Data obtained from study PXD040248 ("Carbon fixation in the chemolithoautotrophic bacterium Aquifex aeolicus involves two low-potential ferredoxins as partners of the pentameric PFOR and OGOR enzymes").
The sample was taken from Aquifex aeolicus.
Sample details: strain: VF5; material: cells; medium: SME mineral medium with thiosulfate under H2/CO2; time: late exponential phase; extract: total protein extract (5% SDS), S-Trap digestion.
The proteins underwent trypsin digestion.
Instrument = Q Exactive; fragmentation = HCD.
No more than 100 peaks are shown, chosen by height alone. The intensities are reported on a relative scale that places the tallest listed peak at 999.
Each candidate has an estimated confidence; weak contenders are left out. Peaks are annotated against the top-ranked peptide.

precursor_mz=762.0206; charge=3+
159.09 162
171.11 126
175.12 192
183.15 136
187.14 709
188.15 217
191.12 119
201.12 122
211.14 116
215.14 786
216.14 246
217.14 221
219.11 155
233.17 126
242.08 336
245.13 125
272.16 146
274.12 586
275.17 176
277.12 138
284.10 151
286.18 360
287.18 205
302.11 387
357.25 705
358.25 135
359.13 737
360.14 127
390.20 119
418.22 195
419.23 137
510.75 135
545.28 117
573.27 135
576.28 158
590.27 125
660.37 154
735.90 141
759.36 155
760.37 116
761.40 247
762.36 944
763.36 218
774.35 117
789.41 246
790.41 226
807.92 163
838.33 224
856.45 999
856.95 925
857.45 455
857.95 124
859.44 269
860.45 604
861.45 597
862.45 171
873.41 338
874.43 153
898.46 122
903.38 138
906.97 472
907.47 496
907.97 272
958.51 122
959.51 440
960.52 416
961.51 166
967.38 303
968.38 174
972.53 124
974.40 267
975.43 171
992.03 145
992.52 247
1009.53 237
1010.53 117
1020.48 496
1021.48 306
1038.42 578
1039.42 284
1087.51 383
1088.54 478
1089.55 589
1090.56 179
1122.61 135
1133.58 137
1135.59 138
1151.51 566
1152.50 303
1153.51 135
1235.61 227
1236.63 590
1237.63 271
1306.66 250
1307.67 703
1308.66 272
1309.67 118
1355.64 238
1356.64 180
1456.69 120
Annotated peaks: 275.17 -> y3; 390.20 -> y4; 576.28 -> y5; 838.33 -> y7; 967.38 -> y8; 1038.42 -> y9; 1151.51 -> y10; 245.13 -> b2; 759.36 -> b7; 873.41 -> b8; 1020.48 -> b9; 1133.58 -> b10; 201.12 -> y2-NH3; 774.35 -> y7-CH4SO; 1087.51 -> y10-CH4SO; 217.14 -> a2; 159.09 -> immonium W; 760.37 -> b7 isotope; 968.38 -> y8 isotope; 1021.48 -> b9 isotope; 1039.42 -> y9 isotope; 1152.50 -> y10 isotope; 1153.51 -> y10 2nd isotope
Candidate sequences:
#1 MLQESGLNFIIAEDM(ox)WDGAK (very likely)
PTMs: oxidation on M15
Error: -6.6 ppm
Matched intensity: 20%
Bond coverage: 11 of 19
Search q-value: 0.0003
Protein match: Succinate--CoA ligase [ADP-forming] subunit beta (sucC, O67546)
Position in protein: 356-375
Organism: Aquifex aeolicus